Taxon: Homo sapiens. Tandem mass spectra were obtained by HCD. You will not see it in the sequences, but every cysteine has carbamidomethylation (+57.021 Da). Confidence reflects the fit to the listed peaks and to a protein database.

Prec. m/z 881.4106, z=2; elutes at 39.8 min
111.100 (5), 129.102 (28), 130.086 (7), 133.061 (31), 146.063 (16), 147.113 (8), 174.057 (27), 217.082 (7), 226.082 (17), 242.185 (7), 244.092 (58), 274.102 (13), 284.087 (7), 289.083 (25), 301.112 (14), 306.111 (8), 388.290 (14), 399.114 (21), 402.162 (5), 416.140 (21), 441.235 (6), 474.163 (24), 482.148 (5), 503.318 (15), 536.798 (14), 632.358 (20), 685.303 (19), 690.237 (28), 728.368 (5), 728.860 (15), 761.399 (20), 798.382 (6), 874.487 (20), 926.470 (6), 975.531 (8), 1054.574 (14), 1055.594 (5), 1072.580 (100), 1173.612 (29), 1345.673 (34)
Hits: {"[Acetyl]-MDQGDTPTLEEDLKK": 0.99}
Chemical formula: C73H120N18O30S | Precursor error: -4.1 ppm | Protein match: Triacylglycerol hydrolase DDHD2 (DDHD2, O94830) | Precursor neutral mass: 1760.807 Da
What each peak is: [(1072.580, "y9"), (244.092, "internal DQ"), (1345.673, "y12"), (129.102, "y1-H2O"), (690.237, "b6"), (174.057, "b1"), (289.083, "b2"), (474.163, "b4"), (416.140, "internal DQGD"), (632.358, "y5"), (874.487, "y7"), (761.399, "y6"), (685.303, "internal PTLEED"), (146.063, "a1"), (728.860, "y13-NH3++"), (503.318, "y4"), (1054.574, "y9-H2O"), (536.798, "y9++"), (388.290, "y3"), (301.112, "internal DQG"), (274.102, "internal GDT"), (147.113, "y1"), (975.531, "y8"), (242.185, "internal LK"), (130.086, "y1-NH3"), (217.082, "internal DT"), (441.235, "internal PTLE"), (728.368, "y13-H2O++"), (402.162, "internal QGDT")]